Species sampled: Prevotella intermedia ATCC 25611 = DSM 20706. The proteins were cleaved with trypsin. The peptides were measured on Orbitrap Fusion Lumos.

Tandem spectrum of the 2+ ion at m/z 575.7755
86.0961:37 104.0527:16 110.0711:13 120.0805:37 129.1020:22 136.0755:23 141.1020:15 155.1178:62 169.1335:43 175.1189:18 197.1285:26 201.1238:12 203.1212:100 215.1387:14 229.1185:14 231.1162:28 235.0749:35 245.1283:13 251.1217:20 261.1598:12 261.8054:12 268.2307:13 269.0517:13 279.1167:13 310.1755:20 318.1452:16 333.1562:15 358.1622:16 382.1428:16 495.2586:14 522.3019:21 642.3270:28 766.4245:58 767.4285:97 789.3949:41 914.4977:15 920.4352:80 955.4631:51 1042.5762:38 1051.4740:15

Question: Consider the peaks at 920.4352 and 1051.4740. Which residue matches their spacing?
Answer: A difference of 131.0388 is observed; it matches methionine (M), residue mass 131.0405.

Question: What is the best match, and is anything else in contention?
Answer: VMMFFGQYK (prob. 99%)

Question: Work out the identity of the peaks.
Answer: a(2) at 203.12, y(7) at 920.44, y(6) at 789.39, imm(F) at 120.08, y(5) at 642.33, b(2) at 231.12, imm(Y) at 136.08, y(1)-H2O at 129.10, y(2) at 310.18, imm(M) at 104.05, int. FGQ at 333.16, y(8) at 1051.47, y(4) at 495.26

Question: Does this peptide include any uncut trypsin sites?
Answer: Missed cleavages: none.

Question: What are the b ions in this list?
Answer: b2.

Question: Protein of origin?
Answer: Band 7 protein (CLI71_06175, A0A2A6EFW7), residues 77 to 85; the same sequence is also encoded elsewhere (other genes: 9).

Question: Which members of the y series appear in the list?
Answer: y2, y4, y5, y6, y7 and y8.